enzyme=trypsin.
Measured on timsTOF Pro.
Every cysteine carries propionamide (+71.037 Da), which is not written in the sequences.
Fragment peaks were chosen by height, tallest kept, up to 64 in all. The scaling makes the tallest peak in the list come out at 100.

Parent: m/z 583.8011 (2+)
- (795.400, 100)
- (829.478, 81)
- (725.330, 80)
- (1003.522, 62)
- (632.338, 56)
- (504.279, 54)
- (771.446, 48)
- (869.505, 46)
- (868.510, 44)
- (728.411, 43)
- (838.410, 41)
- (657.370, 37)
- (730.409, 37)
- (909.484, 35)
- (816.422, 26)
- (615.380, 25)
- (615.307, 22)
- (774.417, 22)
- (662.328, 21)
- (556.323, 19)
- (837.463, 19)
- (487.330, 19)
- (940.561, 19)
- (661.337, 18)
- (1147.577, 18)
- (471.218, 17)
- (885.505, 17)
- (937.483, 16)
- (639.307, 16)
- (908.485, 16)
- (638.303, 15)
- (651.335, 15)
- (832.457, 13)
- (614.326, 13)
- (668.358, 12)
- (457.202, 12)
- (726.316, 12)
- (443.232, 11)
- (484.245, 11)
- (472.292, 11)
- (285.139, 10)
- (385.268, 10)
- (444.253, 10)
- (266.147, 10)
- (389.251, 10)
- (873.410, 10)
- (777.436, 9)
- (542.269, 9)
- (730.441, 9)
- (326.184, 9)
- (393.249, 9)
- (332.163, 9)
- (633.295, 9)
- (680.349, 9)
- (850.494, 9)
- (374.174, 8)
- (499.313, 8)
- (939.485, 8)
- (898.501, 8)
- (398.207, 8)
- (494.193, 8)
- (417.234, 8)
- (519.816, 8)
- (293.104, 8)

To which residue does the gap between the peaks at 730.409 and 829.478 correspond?
Observed difference: 99.069. Matching residue: valine (V). Residue mass: 99.068.

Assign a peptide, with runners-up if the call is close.
YCVDQNLLK - 99%

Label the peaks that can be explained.
615.380 = y(5) | 730.409 = y(6) | 829.478 = y(7) | 1003.522 = y(8)